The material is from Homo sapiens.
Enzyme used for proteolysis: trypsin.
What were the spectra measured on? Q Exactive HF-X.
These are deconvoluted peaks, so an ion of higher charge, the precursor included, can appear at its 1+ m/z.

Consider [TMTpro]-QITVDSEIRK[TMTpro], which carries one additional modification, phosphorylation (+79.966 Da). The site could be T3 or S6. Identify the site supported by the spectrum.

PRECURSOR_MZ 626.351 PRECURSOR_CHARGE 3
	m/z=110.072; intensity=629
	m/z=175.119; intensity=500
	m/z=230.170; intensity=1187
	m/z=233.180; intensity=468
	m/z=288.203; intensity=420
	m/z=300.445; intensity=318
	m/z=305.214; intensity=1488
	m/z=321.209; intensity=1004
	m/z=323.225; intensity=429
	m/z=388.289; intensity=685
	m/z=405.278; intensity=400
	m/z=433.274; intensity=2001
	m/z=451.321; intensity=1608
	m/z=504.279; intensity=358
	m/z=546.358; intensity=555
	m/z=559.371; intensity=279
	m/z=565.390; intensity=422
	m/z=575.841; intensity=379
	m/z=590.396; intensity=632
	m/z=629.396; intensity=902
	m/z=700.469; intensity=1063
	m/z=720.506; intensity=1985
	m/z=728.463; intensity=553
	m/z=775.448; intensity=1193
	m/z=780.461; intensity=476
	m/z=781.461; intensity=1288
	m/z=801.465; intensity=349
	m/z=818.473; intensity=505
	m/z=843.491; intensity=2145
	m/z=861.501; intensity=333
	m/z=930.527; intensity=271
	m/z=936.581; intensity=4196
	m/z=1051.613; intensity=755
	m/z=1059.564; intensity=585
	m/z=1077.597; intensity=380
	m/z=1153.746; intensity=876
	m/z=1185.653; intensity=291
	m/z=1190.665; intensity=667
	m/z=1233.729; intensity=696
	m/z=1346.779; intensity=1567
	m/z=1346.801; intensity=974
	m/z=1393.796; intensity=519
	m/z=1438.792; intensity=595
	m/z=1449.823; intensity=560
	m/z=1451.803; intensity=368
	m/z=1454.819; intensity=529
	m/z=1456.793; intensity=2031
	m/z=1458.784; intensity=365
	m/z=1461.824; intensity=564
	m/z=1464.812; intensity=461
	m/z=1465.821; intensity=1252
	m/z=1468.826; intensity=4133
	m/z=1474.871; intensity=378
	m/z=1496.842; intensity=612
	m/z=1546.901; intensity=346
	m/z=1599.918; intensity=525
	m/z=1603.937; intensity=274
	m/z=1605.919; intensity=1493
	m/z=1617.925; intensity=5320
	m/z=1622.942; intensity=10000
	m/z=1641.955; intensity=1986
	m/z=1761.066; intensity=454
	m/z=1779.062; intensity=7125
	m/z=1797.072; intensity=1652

The answer is T3, corresponding to [TMTpro]-QIT[Phospho]VDSEIRK[TMTpro]. Judged by y7^2+ at 575.841, y5 at 936.581 and y6 at 1051.613, the fit is to T3 and not to S6.

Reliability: firm, 99%
Matched peaks: whole tag (305.214), a1 (405.278), b1 (433.274), y1 (451.321), b2 (546.358), y7^2+ (575.841), y2-NH3 (590.396), b3-H3PO4 (629.396), y3 (720.506), b4-H3PO4 (728.463), b5-H3PO4 (843.491), b6-H3PO4 (930.527), y5 (936.581), y6 (1051.613), b7-H3PO4 (1059.564), y9-H3PO4 (1346.801)